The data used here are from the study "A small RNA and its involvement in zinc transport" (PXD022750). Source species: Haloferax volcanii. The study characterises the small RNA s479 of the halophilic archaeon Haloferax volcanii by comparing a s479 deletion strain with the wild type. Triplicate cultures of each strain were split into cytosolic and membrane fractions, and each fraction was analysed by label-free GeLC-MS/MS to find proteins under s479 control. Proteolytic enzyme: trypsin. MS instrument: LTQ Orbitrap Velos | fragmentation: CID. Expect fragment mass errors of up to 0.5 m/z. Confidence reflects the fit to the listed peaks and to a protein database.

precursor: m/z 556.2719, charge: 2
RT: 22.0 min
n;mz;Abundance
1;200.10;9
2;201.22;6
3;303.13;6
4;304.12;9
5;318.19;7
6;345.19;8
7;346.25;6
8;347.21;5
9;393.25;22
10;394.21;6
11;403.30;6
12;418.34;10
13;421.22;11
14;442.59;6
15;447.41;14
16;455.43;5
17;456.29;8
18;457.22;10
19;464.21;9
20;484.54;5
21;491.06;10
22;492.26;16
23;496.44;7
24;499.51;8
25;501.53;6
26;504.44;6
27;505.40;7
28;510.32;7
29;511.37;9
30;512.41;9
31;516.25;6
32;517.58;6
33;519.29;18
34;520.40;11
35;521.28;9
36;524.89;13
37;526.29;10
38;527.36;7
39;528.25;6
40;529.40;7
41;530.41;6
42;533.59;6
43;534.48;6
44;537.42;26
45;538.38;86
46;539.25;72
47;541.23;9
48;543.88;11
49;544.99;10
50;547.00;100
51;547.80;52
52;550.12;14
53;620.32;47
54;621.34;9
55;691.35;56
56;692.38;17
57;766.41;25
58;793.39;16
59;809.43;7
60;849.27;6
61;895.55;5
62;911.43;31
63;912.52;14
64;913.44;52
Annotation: y3 (303.13), y4 (418.34), y5 (519.29), y6 (620.32), y7 (691.35), y9 (911.43), y9²⁺ (456.29), b4 (421.22), b5 (492.26), b8 (809.43), y9-H2O²⁺ (447.41), b4-H2O (403.30), a4 (393.25), prec-H2O²⁺ (547.00), y6 13C (621.34), y7 13C (692.38), y9 13C (912.52)
Potential peptides:
1. LSGYATTDAGR (firm)
PTMs: none; Chemical formula: C46H74N14O18; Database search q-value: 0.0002; Measured neutral mass: 1110.529 Da